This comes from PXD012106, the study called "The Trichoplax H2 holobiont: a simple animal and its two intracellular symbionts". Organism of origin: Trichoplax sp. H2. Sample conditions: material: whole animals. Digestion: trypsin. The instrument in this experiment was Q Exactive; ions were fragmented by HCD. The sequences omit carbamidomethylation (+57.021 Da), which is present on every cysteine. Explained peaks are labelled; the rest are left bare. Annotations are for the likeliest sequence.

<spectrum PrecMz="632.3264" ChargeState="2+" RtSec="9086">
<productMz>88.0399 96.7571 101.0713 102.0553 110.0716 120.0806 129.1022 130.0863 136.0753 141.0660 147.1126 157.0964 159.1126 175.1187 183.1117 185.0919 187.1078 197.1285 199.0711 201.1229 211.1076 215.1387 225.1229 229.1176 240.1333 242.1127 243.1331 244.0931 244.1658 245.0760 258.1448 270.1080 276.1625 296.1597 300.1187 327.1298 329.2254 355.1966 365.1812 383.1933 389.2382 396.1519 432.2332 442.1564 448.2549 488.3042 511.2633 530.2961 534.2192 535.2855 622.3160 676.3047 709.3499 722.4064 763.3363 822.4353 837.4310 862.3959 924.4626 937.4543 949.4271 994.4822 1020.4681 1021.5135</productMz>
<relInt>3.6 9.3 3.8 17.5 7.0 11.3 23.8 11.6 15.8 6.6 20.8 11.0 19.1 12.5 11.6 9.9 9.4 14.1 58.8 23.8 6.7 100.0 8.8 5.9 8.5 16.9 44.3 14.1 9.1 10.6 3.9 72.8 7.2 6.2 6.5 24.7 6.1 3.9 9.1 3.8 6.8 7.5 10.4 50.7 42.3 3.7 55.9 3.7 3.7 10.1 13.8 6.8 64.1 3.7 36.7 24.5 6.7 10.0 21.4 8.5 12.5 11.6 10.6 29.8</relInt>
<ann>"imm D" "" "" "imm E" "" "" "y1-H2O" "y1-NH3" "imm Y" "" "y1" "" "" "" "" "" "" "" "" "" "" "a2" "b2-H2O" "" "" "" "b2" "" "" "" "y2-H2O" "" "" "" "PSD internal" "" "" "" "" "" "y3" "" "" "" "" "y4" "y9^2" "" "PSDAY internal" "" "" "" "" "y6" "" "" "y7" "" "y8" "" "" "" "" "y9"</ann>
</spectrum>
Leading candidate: IEPSDAYVLEK
Conf.: high, 99%
Mods: none
Molecular formula: C57H90N12O20
Monoisotopic mass: 1262.6394 Da
Mass error: -0.9 ppm
Matched intensity: 34%
Bond coverage: 7 of 10
Protein: N-terminal methionine N(alpha)-acetyltransferase NatE (TRIADDRAFT_23961, B3RW80)
Residues: 138-148
Probably co-isolated: ELASVSEDAWR [z=2] - y1 175.12, y3 432.23, y5 676.30, y6 763.34, y9 1020.47